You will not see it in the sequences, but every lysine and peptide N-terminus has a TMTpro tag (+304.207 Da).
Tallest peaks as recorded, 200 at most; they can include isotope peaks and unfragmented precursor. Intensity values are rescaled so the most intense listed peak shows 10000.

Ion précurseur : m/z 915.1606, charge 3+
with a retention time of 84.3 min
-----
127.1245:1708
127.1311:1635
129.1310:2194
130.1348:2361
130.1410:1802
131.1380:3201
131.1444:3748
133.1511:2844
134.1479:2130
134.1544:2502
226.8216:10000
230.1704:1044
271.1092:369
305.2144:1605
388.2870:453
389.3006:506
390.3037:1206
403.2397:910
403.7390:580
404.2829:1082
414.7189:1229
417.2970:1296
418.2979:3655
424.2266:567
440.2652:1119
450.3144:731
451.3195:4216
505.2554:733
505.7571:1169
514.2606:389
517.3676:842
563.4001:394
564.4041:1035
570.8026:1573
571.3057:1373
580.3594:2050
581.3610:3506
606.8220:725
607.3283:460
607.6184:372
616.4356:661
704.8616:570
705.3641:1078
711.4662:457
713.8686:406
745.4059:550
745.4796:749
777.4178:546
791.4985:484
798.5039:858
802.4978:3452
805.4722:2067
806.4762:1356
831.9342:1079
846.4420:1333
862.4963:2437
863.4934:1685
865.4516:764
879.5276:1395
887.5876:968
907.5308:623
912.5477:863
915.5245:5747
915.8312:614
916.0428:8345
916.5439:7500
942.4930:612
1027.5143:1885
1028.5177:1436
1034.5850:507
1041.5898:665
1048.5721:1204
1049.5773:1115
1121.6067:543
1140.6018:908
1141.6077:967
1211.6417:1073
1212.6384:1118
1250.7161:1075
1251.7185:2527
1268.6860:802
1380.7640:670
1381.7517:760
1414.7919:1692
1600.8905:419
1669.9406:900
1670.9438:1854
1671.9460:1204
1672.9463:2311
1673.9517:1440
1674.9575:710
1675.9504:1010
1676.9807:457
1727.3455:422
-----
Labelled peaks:
y1+ +K: 451.3195
y2+ +E: 580.3594
y4+ +PQ: 805.4722
y4++: 403.2397
y5+ +G: 862.4963
y6+ +W: 1048.5721
b4+: 777.4178
b6+ +SY: 1027.5143
b7+ +L: 1140.6018
b8+ +A: 1211.6417
b5-H2O+: 846.4420
tag ion: 305.2144
tag reporter: 127.1245
tag reporter: 127.1311
tag reporter: 129.1310
tag reporter: 130.1348
tag reporter: 130.1410
tag reporter: 131.1380
tag reporter: 131.1444
tag reporter: 133.1511
tag reporter: 134.1479
tag reporter: 134.1544
y4++ iso1: 403.7390
y4+ iso1: 806.4762
y5+ iso1: 863.4934
b6+ iso1: 1028.5177
y6+ iso1: 1049.5773
b7+ iso1: 1141.6077
b8+ iso1: 1212.6384
Peptide matches:
  WANTSYLAQSAVVWGPQEK (99%)
Monoisotopic mass: 2742.4626 Da
Matched intensity: 36%
Cleavages seen: 9 of 18
Protein: 2-hydroxymuconic semialdehyde dehydrogenase (Bd0581, Q6MQ98)
Position in protein: 387-405
Protein's organism: Bdellovibrio bacteriovorus
Residues the ladder does not order: W1-T4, S5-Y6, Q9-V13, P16-Q17

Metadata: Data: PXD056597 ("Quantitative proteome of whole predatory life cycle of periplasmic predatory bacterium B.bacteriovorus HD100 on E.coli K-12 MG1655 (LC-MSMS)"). Sampled organism(s): Bdellovibrio bacteriovorus HD100. Experimental condition: strain: HD100 and K-12 MG1655; material: cell pellet; genotype: wild type; medium: Ca/HEPES buffer. The digestion used trypsin. For these measurements the instrument was Orbitrap Fusion Lumos.